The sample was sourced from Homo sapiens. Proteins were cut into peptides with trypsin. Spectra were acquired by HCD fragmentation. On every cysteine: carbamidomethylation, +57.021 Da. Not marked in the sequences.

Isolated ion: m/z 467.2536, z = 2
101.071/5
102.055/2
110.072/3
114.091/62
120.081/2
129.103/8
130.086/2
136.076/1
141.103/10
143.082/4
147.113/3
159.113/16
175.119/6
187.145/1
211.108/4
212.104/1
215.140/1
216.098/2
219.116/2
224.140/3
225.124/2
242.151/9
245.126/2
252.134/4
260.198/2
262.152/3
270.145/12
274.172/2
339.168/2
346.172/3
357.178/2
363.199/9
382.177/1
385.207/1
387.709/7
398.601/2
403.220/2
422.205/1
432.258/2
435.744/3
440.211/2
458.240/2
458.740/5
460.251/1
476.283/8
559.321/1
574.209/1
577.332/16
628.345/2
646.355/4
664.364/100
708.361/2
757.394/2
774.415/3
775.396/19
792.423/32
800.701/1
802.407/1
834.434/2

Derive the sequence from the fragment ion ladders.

In neutral form, the 2+ precursor at m/z 467.2536 has a mass of 932.493 Da.

y fragments, read from the C-terminus, starting with one water and one proton (19.018):
y1 175.119: +156.101 = R
y2 262.152: +87.033 = S
y3 363.199: +101.047 = T
y4 476.283: +113.084 = L/I
y5 577.332: +101.049 = T
y6 664.364: +87.032 = S
y7 792.423: +128.059 = Q
The gap from the last y ion to the whole peptide (MH+) is 141.08, which corresponds to V with the terminal +42.01

b-ion series, N-terminus onward, starting at 1.007 (a proton):
b ion 270.145: +269.138 = an unread stretch
b ion 357.178: +87.033 = S

Sequence matched: (+42.01)-VQSTITSR (theoretical mass 932.493 Da). The ladders do not distinguish L from I.

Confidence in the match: very strong
Marked peaks:
ion	m/z
imm. Q	101.071
a1	114.091
y1	175.119
int(TI-28)	187.145
int(TI)	215.140
int(QS)	216.098
a2	242.151
y2-17	245.126
b2-18	252.134
y2	262.152
b2	270.145
b3-18	339.168
y3-17	346.172
b3	357.178
y3	363.199
y7-18^2	387.709
int(STIT)	403.220
b4-18	440.211
precursor-17^2	458.740
y4	476.283
y5-18	559.321
y5	577.332
y6-18	646.355
y6	664.364
y7-18	774.415
y7-17	775.396
y7	792.423